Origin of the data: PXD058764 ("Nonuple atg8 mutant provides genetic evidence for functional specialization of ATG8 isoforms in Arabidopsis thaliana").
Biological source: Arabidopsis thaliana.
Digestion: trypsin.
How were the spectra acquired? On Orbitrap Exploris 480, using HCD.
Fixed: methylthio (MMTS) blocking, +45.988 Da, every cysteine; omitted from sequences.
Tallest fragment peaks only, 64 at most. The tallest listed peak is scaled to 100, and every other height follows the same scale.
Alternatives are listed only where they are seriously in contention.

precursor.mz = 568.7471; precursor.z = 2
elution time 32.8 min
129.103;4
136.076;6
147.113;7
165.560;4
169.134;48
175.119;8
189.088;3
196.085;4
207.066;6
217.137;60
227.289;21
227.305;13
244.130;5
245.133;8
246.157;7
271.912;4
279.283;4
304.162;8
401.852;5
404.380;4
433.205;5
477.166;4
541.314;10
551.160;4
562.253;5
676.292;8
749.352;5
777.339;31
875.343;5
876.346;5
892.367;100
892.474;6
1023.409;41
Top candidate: IMDTNEEER
Chance of being right: 0.99
Calculated mass: 1135.4816 Da
Mass error: -1.7 ppm
Cleavages seen: 8 of 8
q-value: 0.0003
Neutral mass: 1135.480 Da
Specificity: one end was not made by the enzyme
Order not fixed by the main ion series: none
Matched peaks: [(175.119, "y1"), (217.137, "a2"), (245.133, "b2"), (304.162, "y2"), (433.205, "y3"), (562.253, "y4"), (676.292, "y5"), (777.339, "y6"), (875.343, "y7-NH3"), (876.346, "y7-NH3 13C"), (892.367, "y7"), (1023.409, "y8")]